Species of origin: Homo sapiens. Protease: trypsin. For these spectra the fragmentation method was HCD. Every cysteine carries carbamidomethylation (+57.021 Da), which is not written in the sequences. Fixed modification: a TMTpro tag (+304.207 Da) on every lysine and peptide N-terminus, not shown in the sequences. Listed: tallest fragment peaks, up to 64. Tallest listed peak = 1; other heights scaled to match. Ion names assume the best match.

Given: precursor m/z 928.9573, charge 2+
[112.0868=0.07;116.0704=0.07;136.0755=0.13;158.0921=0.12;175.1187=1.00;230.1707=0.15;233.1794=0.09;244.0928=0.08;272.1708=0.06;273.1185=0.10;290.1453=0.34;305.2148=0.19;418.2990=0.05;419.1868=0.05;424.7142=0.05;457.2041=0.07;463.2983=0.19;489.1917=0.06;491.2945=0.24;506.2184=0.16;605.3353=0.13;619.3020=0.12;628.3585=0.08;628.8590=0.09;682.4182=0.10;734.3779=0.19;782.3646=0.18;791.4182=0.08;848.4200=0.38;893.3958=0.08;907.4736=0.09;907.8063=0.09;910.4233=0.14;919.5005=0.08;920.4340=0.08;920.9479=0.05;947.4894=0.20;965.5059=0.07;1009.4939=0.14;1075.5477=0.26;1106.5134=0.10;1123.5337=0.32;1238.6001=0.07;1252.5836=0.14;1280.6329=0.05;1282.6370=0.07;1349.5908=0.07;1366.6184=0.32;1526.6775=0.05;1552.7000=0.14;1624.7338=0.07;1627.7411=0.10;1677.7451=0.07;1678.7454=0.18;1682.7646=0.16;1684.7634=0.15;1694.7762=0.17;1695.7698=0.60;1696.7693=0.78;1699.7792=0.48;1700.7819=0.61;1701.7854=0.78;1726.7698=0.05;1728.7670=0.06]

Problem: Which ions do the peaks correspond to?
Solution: y1 +R 175.12; y2 +D 290.15; y3 +E 419.19; y4 +S 506.22; y5 +L 619.30; y6 +Y 782.36; y7 +Q 910.42; y8 +V 1009.49; y9 +N 1123.53; y10 +E 1252.58; y11 +N 1366.62; b1 +W 491.29; b2 +N 605.34; b3 +E 734.38; b4 +N 848.42; b5 +V 947.49; b6 +Q 1075.55; b7 +Y 1238.60; y1-NH3 158.09; y2-NH3 273.12; y4-NH3 489.19; y7-NH3 893.40; y9-NH3 1106.51; y11-NH3 1349.59; a1 463.30; parent-NH3++ 920.43; int(NE) 244.09; int(NENV) 457.20; imm. R-NH3 112.09; imm. Y 136.08; cleaved tag 305.21

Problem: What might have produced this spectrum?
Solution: WNENVQYLSEDR 99%